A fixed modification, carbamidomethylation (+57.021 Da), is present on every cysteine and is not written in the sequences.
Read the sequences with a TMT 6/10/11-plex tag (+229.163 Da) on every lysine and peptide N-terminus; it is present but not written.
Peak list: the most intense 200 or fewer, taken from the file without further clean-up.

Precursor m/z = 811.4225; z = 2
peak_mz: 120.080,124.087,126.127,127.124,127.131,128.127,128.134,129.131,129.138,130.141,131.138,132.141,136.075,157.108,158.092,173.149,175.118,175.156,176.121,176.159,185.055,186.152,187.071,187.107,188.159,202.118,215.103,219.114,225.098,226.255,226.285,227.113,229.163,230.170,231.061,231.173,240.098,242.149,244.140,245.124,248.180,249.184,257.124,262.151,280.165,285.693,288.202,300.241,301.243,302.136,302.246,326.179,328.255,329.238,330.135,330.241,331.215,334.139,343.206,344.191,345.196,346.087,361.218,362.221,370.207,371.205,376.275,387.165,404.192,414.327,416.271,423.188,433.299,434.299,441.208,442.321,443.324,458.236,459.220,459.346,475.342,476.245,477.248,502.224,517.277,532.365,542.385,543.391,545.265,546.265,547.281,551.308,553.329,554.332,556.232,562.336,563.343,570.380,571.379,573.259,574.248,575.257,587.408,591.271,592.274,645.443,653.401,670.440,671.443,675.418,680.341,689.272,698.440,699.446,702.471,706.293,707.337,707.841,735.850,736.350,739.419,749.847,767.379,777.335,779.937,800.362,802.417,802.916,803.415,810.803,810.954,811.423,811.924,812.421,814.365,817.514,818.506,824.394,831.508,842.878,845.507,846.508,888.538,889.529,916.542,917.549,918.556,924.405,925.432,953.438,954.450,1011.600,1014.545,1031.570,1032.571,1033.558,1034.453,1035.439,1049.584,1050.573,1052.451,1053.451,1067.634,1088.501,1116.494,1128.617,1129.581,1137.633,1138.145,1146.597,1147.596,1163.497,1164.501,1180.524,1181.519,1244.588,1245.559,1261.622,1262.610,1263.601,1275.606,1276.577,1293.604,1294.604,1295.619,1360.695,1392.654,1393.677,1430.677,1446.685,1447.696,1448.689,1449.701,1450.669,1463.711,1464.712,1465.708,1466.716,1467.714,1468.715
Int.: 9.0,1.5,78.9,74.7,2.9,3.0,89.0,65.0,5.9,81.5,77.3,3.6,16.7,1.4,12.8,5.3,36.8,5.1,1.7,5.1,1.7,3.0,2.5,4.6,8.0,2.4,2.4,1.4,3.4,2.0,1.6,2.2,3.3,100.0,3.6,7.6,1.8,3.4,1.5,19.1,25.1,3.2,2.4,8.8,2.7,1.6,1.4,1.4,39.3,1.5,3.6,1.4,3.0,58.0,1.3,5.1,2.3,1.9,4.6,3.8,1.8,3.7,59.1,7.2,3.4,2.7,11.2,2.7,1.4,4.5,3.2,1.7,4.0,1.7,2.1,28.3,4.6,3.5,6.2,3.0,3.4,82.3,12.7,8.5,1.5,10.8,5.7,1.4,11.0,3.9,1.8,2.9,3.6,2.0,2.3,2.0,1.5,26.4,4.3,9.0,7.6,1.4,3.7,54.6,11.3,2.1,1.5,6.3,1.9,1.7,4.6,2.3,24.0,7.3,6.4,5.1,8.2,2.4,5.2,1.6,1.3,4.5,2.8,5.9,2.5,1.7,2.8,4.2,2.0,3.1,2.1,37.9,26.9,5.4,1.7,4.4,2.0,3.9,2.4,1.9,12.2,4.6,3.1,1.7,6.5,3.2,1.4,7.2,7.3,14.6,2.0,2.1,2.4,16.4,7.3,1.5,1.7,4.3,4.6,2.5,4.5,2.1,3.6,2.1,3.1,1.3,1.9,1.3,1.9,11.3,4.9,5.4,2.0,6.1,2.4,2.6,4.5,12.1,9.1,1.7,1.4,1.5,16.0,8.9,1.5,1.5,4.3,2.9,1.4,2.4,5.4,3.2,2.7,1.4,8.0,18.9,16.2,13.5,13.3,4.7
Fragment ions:
175.12  y1 +R
262.15  y2 +S
361.22  y3 +V
476.25  y4 +D
591.27  y5 +N[Deamidated]
706.29  y6 +D
777.34  y7 +A
924.41  y8 +F
1180.52  y10 +QQ
1293.60  y11 +L
329.24  b1 +V
442.32  b2 +L
570.38  b3 +Q
698.44  b4 +Q
845.51  b5 +F
916.54  b6 +A
1031.57  b7 +D
1146.60  b8 +N[Deamidated]
1261.62  b9 +D
1360.70  b10 +V
157.11  y1-18
158.09  y1-17
244.14  y2-18
245.12  y2-17
343.21  y3-18
344.19  y3-17
458.24  y4-18
459.22  y4-17
573.26  y5-18
574.25  y5-17
689.27  y6-17
1034.45  y9-18
1035.44  y9-17
1163.50  y10-17
1276.58  y11-17
1014.55  b7-17
1244.59  b9-17
301.24  a1
414.33  a2
542.39  a3
670.44  a4
817.51  a5
802.42  precursor-18^2
811.42  precursor^2
187.07  internal AD
187.11  internal VS
215.10  internal DV
219.11  internal FA
231.06  internal DN[Deamidated]
242.15  internal LQ
257.12  internal QQ
302.14  internal DVS
334.14  internal FAD
346.09  internal DN[Deamidated]D
370.21  internal LQQ
404.19  internal QQF
517.28  internal LQQF
120.08  immonium F
230.17  whole tag
126.13  reporter ion
127.12  reporter ion
127.13  reporter ion
128.13  reporter ion
128.13  reporter ion
129.13  reporter ion
129.14  reporter ion
130.14  reporter ion
131.14  reporter ion
132.14  reporter ion isotope
176.12  y1 isotope
231.17  whole tag isotope
302.25  a1 isotope
330.24  b1 isotope
345.20  y3-17 isotope
362.22  y3 isotope
443.32  b2 isotope
477.25  y4 isotope
543.39  a3 isotope
571.38  b3 isotope
575.26  y5-17 isotope
592.27  y5 isotope
671.44  a4 isotope
699.45  b4 isotope
802.92  precursor-18^2 isotope
803.42  precursor-18^2 2nd isotope
811.92  precursor^2 isotope
812.42  precursor^2 2nd isotope
846.51  b5 isotope
917.55  b6 isotope
918.56  b6 2nd isotope
1032.57  b7 isotope
1147.60  b8 isotope
1164.50  y10-17 isotope
1181.52  y10 isotope
1294.60  y11 isotope
Candidate: VLQQFADN[Deamidated]DVSR
Confidence: 99%
Alternative assignments: none
Modified residues: deamidation on N8
Calculated monoisotopic mass: 1620.8310 Da
Share of listed intensity explained: 77%
From protein: Peroxisomal multifunctional enzyme type 2 (HSD17B4, P51659)

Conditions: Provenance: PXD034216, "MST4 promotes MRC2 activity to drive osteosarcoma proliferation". Derived from Homo sapiens. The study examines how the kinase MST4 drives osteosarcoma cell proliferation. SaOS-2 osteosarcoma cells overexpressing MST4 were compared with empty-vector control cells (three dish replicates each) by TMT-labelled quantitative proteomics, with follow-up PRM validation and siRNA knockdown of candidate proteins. Conditions of this sample: strain: SaOS-2; material: osteosarcoma cells; tmt mix: MST4 overexpression and empty vector control, three replicates each. Peptides were generated by digestion with trypsin. Spectra from Orbitrap Fusion, fragmentation method HCD.